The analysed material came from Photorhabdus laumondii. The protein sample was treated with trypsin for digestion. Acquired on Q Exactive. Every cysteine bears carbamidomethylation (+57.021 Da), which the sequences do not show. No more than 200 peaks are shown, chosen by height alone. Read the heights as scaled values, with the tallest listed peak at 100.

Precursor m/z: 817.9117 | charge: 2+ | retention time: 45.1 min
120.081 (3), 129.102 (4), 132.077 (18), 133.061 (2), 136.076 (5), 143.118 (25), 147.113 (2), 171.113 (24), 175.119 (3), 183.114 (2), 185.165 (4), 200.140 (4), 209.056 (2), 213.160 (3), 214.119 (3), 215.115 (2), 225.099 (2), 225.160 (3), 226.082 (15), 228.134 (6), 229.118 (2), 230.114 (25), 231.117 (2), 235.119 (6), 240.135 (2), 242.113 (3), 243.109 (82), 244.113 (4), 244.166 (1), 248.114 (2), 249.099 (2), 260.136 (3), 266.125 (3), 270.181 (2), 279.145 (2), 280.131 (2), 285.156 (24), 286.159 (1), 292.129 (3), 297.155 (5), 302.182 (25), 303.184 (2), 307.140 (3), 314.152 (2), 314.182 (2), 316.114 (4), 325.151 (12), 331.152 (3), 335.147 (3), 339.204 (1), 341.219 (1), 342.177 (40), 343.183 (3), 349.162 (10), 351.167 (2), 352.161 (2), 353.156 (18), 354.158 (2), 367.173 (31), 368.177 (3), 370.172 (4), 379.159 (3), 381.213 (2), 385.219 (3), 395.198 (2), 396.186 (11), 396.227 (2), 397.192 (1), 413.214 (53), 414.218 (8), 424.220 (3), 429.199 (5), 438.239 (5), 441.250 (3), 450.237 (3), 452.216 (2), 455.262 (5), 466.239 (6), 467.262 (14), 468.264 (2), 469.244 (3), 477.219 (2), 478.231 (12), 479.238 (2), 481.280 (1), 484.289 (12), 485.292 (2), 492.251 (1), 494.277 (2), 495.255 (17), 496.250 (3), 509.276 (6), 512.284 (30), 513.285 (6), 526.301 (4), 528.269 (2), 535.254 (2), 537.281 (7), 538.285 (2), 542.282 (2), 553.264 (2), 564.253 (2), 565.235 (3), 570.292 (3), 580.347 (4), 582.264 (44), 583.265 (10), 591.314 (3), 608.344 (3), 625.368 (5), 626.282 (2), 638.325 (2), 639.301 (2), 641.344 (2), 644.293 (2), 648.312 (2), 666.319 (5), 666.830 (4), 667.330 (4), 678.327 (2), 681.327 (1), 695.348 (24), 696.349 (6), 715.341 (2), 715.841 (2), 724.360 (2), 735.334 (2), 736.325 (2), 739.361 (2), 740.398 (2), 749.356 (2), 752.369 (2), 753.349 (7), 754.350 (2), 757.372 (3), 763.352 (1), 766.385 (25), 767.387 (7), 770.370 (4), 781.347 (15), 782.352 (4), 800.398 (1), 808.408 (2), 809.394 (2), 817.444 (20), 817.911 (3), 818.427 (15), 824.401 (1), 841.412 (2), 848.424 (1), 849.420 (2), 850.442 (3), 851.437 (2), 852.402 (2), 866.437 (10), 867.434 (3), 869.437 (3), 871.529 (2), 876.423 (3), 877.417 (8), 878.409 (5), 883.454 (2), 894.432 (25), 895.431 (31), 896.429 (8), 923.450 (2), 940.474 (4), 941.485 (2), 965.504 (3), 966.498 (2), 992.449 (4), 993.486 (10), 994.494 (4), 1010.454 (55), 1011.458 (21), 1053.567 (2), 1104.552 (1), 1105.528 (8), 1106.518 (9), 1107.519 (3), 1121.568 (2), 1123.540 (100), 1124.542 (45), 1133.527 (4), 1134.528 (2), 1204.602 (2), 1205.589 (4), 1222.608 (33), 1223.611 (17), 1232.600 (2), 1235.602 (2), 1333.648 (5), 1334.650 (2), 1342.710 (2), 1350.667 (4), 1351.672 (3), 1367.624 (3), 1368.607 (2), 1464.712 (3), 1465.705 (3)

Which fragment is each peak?
133.061 → y1
230.114 → y2
367.173 → y3
582.264 → y5
695.348 → y6
766.385 → y7
895.431 → y8
1010.454 → y9
1123.540 → y10
1222.608 → y11
1350.667 → y12
1464.712 → y13
171.113 → b2
285.156 → b3
413.214 → b4
512.284 → b5
625.368 → b6
740.398 → b7
869.437 → b8
940.474 → b9
1053.567 → b10
349.162 → y3-H2O
477.219 → y4-H2O
564.253 → y5-H2O
565.235 → y5-NH3
678.327 → y6-NH3
749.356 → y7-NH3
877.417 → y8-H2O
878.409 → y8-NH3
992.449 → y9-H2O
1105.528 → y10-H2O
1106.518 → y10-NH3
553.264 → y10-H2O²⁺
1204.602 → y11-H2O
1205.589 → y11-NH3
1333.648 → y12-NH3
666.830 → y12-H2O²⁺
396.186 → b4-NH3
494.277 → b5-H2O
495.255 → b5-NH3
608.344 → b6-NH3
923.450 → b9-NH3
143.118 → a2
385.219 → a4
484.289 → a5
809.394 → prec-NH3²⁺
817.911 → prec²⁺
185.165 → int VL-CO
200.140 → int QV-CO
213.160 → int VL
214.119 → int VN
215.115 → int NQ-CO
228.134 → int QV
229.118 → int LD
235.119 → int HP
243.109 → int NQ
266.125 → int QH
316.114 → int DEA
335.147 → int SQH-H2O
341.219 → int QVL
342.177 → int VNQ
353.156 → int SQH
429.199 → int LDEA
441.250 → int VNQV
455.262 → int NQVL
466.239 → int LSQH
231.117 → y2 isotope
244.113 → int NQ isotope
286.159 → b3 isotope
343.183 → int VNQ isotope
354.158 → int SQH isotope
368.177 → y3 isotope
397.192 → b4-NH3 isotope
414.218 → b4 isotope
485.292 → a5 isotope
496.250 → b5-NH3 isotope
513.285 → b5 isotope
583.265 → y5 isotope
667.330 → y12-H2O²⁺ isotope
696.349 → y6 isotope
767.387 → y7 isotope
896.429 → y8 isotope
941.485 → b9 isotope
1011.458 → y9 isotope
1107.519 → y10-NH3 isotope
1124.542 → y10 isotope
1223.611 → y11 isotope
1334.650 → y12-NH3 isotope
1351.672 → y12 isotope
1465.705 → y13 isotope

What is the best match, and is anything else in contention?
AVNQVLDEALSQHPN (prob. 0.99)

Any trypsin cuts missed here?
No.

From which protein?
Branched-chain alpha-keto acid dehydrogenase (GPY51_15780, A0A6L9JUI7), residues 353 to 367.

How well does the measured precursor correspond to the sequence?
Compared with the calculated m/z (817.9103), the error amounts to +1.7 ppm.

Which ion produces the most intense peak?
The annotation at m/z 1123.540 is y10, which stands for the last 10 residues (LDEALSQHPN), charge 1+.